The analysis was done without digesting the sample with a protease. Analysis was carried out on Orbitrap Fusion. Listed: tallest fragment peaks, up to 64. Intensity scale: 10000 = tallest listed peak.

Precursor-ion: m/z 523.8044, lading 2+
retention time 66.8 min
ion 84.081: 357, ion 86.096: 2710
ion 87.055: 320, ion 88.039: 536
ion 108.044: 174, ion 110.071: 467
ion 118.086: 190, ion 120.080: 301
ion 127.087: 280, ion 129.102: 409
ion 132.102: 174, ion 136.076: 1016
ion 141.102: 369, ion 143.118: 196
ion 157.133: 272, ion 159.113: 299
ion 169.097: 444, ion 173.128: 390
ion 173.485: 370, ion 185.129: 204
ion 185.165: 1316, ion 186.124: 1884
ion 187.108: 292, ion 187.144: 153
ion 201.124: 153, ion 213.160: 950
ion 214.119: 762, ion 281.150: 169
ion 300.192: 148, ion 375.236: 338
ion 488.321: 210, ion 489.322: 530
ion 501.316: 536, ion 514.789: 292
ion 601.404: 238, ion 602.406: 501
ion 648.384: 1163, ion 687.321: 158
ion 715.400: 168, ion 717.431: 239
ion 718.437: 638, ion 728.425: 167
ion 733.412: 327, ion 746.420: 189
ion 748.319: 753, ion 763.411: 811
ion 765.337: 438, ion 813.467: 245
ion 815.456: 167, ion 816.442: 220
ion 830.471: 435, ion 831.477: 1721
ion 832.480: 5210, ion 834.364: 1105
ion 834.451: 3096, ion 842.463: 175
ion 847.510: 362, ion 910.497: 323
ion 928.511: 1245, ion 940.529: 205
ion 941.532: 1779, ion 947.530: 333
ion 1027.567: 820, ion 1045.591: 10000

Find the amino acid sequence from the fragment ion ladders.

The precursor appears at m/z 523.8044 with charge 2+; its neutral mass is 1045.594 Da.

y series, C-terminal end first, starting from the mass of water plus a proton (19.018):
y1 118.086: +99.068 = V
y? 501.316: +383.230 = an unresolved gap
y? 648.384: +147.068 = F
y? 763.411: +115.027 = D
y? 834.451: +71.040 = A
y? 947.530: +113.079 = L/I
The last y ion falls 99.07 short of MH+, which corresponds to V

What the steps support is VLADF[383.230]V; they leave the rest open. Each L may be isoleucine.

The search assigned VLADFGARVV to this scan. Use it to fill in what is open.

- GARV: calculated 383.228, observed 383.230
Peptide mass: 1045.592 Da (calculated).

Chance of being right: 99%
Fragment assignments: y8+ (834.451), immonium L/I (86.096), a2+ (185.165), y6+ (648.384), b2+ (213.160), y7+ (763.411), y5+ (501.316), immonium D (88.039), y9+ (947.530), immonium F (120.080), y8-H2O+ (816.442), y1+ (118.086)
Likely interfering peptide: NVNDLLTRV (2+, m/z 522.30): b2+ (214.119), y3+ (375.236), y4+ (488.321), y5+ (601.404), y7+ (830.471)